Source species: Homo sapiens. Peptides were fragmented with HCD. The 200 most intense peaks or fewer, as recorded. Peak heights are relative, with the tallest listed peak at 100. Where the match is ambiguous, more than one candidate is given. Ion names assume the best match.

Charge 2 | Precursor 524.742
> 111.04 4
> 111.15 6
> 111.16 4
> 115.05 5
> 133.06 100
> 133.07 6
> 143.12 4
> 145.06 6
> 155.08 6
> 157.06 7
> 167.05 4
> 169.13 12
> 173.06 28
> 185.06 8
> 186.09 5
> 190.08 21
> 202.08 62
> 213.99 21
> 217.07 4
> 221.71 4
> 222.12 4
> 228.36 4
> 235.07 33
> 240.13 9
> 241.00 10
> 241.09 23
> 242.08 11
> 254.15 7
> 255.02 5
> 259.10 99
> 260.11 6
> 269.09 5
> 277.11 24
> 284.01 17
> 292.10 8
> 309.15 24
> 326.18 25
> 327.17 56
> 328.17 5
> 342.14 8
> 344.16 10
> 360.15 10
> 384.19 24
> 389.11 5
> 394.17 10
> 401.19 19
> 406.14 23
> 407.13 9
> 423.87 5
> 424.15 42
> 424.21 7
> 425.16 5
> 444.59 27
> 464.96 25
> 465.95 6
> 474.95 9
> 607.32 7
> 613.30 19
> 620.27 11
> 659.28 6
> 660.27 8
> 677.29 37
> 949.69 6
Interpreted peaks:
133.06 y1
190.08 y2
277.11 y3
424.15 y4
620.27 y6
677.29 y7
202.08 b2
259.10 b3
115.05 y1-H2O
173.06 y2-NH3
360.15 y4-CH4SO
406.14 y4-H2O
407.13 y4-NH3
613.30 y7-CH4SO
659.28 y7-H2O
185.06 b2-NH3
241.09 b3-H2O
242.08 b3-NH3
607.32 b7-H2O
145.06 int. SG
155.08 int. GP
217.07 int. M(+15.99)S-H2O
235.07 int. M(+15.99)S
254.15 int. GPV
292.10 int. M(+15.99)SG
344.16 int. PVM(+15.99)
401.19 int. GPVM(+15.99)
260.11 b3 isotope
425.16 y4 isotope
Peptide candidates:
  SNGLGPVM(+15.99)SGN - very strong, 99%
PTMs: oxidation on M8; Elemental formula: C41H69N13O17S; Theoretical neutral mass: 1047.4655 Da; Order taken from the database: S1-N2, P6-V7